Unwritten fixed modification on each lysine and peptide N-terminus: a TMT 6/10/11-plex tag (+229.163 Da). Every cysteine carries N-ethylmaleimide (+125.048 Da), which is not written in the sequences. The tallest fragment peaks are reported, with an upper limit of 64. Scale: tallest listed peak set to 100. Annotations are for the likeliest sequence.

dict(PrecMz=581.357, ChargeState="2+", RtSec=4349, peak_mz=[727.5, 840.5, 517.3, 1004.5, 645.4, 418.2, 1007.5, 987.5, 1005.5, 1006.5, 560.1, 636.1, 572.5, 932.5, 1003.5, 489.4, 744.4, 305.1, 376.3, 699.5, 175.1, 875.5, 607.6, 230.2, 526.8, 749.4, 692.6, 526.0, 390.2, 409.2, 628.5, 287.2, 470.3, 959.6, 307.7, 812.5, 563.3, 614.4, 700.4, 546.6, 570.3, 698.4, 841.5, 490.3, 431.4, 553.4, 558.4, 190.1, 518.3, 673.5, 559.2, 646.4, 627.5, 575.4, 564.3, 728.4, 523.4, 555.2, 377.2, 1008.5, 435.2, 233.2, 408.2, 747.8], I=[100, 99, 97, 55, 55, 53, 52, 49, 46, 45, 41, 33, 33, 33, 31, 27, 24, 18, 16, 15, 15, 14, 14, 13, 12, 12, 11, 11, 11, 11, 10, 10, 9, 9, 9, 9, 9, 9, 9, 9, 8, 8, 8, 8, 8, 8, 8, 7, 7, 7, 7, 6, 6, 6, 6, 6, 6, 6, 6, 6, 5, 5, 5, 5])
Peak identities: {"175.1": "y1 +R", "435.2": "y3 +LF", "645.4": "y5 +PI", "744.4": "y6 +V", "875.5": "y7 +M", "287.2": "b1 +G", "418.2": "b2 +M", "517.3": "b3 +V", "614.4": "b4 +P", "727.5": "b5 +I", "840.5": "b6 +L", "987.5": "b7 +F", "305.1": "y2-NH3", "627.5": "y5-H2O", "390.2": "a2", "489.4": "a3", "699.5": "a5", "812.5": "a6", "959.6": "a7", "572.5": "precursor-H2O²⁺", "518.3": "b3 13C", "646.4": "y5 13C", "728.4": "b5 13C", "841.5": "b6 13C"}
Call: GMVPILFR
Assignment confidence: secure
Runners-up: none found
Mods: only the fixed ones; Chemical formula: C52[13C]4H93N12[15N]O11S; Backbone bonds with an ion: 7 of 7; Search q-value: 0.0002; Source protein: Mitochondrial nicotinamide adenine dinucleotide transporter SLC25A51 (Slc25a51, Q5HZI9); Residues: 176-183; Neutral mass: 1160.699 Da; Order not shown by the fragments: none

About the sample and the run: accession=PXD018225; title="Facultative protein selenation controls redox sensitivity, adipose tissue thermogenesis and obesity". Sampled organism(s): Mus musculus. Digestion was done with trypsin. Spectra from LTQ Orbitrap Velos, fragmentation method CID. Fragment tolerance: 0.5 m/z.